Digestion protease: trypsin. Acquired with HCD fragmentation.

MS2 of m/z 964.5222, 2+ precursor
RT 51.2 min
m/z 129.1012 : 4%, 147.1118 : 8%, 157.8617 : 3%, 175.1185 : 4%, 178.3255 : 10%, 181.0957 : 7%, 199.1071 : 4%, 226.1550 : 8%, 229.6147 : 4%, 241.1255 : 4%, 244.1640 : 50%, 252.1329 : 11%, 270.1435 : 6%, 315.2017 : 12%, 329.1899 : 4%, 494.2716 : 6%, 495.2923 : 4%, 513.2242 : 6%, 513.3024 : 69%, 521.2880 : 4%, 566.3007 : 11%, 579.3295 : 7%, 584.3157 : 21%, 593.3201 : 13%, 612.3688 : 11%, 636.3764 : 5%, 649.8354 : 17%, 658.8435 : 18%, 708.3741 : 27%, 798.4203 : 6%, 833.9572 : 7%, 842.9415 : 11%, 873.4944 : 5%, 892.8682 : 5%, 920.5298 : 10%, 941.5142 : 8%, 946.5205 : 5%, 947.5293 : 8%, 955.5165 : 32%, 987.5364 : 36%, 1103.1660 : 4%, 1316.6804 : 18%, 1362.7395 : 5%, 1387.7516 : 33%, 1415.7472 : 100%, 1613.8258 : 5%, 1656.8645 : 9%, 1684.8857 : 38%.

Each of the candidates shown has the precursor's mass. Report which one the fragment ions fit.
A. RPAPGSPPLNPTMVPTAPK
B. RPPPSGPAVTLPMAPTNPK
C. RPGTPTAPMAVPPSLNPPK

The answer is A, RPAPGSPPLNPTMVPTAPK. Matches among the b and y ions: 19 for A, 4 for B and 4 for C.

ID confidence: 99%
Peak identities:
y1-H2O	129.10
y1	147.11
PT-H2O internal	181.10
PT internal	199.11
y2-H2O	226.16
y2	244.16
PTA-H2O internal	252.13
PTA internal	270.14
y3	315.20
b10^2	494.27
y5-H2O	495.29
y5	513.30
b6	566.30
b12-H2O^2	584.32
b12^2	593.32
y6	612.37
b13-H2O^2	649.84
b13^2	658.84
b14^2	708.37
b16-H2O^2	798.42
b17^2	842.94
b9	873.49
y9	941.51
precursor-H2O^2	955.52
b10	987.54
b13	1316.68
y13	1362.74
a14	1387.75
b14	1415.75
b16	1613.83
y17-H2O	1656.86
b17	1684.89